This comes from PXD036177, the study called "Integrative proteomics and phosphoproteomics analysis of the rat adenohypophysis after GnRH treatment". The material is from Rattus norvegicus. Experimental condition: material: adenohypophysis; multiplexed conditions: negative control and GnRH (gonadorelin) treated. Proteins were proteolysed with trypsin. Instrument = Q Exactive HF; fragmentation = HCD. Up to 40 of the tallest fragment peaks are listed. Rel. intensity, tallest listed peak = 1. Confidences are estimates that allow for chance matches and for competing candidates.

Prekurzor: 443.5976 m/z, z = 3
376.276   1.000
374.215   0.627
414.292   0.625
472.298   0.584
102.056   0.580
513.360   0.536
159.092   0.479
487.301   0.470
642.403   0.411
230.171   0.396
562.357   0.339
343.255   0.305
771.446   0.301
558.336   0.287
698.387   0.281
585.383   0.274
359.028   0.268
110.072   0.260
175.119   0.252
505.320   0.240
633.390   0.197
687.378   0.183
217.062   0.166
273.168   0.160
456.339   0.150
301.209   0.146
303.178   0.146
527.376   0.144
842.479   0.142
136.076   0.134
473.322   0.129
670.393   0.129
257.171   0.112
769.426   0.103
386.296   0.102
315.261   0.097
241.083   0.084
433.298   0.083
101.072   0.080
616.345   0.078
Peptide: (+229.16)-ALVEEALAQR, 99%
Modifications: a TMT 6/10/11-plex tag on the N-terminus
Elemental formula: C55[13C]4H102N15[15N]O18
Precursor error: +3.5 ppm
Share of listed intensity explained: 48%
Source protein: MYG1 exonuclease (Myg1, Q641W2)
Organism: Rattus norvegicus
Measured neutral mass: 1327.771 Da
Order not shown by the fragments: none
Identified fragments: 374.215 y3, 414.292 b2, 102.056 immonium E, 513.360 b3, 487.301 y4, 642.403 b4, 230.171 whole tag, 771.446 b5, 558.336 y5, 175.119 y1, 687.378 y6, 301.209 b1, 303.178 y2, 842.479 b6, 386.296 a2, 101.072 immonium Q